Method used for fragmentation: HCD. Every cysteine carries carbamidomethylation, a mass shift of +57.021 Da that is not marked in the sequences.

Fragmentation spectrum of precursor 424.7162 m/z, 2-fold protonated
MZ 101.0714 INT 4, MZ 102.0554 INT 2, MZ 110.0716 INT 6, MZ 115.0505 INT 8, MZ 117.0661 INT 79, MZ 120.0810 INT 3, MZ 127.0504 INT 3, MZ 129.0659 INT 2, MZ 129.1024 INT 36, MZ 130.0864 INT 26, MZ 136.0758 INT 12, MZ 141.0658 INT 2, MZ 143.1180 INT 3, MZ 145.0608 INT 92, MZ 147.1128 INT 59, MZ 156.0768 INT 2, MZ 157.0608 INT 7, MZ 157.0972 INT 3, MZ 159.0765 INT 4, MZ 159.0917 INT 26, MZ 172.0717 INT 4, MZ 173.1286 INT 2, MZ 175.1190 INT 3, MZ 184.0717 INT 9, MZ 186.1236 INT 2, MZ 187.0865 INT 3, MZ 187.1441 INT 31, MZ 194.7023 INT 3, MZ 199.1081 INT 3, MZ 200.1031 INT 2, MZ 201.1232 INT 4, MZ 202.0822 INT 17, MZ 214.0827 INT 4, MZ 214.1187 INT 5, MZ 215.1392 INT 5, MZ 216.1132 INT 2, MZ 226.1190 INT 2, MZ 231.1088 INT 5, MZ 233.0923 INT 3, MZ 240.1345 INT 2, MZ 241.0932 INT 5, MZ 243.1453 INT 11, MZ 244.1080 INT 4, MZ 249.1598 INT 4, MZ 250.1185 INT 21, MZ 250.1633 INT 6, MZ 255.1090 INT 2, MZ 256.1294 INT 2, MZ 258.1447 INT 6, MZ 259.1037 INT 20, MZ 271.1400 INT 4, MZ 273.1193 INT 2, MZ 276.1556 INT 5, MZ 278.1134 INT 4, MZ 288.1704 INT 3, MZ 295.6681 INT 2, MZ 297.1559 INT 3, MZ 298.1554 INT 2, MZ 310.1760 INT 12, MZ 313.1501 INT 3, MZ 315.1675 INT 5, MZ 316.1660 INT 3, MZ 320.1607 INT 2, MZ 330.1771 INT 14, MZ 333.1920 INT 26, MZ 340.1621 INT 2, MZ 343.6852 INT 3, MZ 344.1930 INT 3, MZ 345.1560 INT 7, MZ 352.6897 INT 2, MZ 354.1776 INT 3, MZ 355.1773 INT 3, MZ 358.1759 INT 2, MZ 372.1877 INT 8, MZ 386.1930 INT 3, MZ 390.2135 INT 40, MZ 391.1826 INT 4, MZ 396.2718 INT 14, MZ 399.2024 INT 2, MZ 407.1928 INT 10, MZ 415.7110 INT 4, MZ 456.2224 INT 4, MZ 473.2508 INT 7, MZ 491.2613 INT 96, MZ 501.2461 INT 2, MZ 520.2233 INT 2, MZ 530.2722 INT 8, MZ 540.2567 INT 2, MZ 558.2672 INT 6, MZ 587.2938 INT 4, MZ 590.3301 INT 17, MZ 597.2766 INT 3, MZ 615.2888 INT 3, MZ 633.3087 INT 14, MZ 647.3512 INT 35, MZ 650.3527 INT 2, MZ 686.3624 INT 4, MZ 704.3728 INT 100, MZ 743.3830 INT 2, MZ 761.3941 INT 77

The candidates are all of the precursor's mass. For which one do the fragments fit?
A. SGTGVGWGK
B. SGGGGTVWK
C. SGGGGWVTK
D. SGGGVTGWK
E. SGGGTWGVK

D: SGGGVTGWK. b and y ions with a match: 6 for A, 11 for B, 10 for C, 14 for D and 10 for E.

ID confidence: 99%
Interpreted peaks: 147.1128 [y1+], 333.1920 [y2+], 390.2135 [y3+], 491.2613 [y4+], 590.3301 [y5+], 295.6681 [y5++], 647.3512 [y6+], 704.3728 [y7+], 352.6897 [y7++], 761.3941 [y8+], 145.0608 [b2+], 202.0822 [b3+], 259.1037 [b4+], 358.1759 [b5+], 129.1024 [y1-H2O+], 130.0864 [y1-NH3+], 316.1660 [y2-NH3+], 473.2508 [y4-H2O+], 686.3624 [y7-H2O+], 343.6852 [y7-H2O++], 743.3830 [y8-H2O+], 127.0504 [b2-H2O+], 184.0717 [b3-H2O+], 241.0932 [b4-H2O+], 340.1621 [b5-H2O+], 117.0661 [a2+], 231.1088 [a4+], 330.1771 [a5+], 415.7110 [prec-H2O++], 115.0505 [int GG], 141.0658 [int TG-H2O], 157.0972 [int GV], 159.0765 [int TG], 172.0717 [int GGG], 173.1286 [int VT-CO], 201.1232 [int VT], 214.1187 [int GGV], 216.1132 [int GW-CO], 240.1345 [int GVT-H2O], 244.1080 [int GW], 258.1447 [int GVT], 271.1400 [int GGGV], 315.1675 [int GGVT], 345.1560 [int TGW], 159.0917 [Imm-W]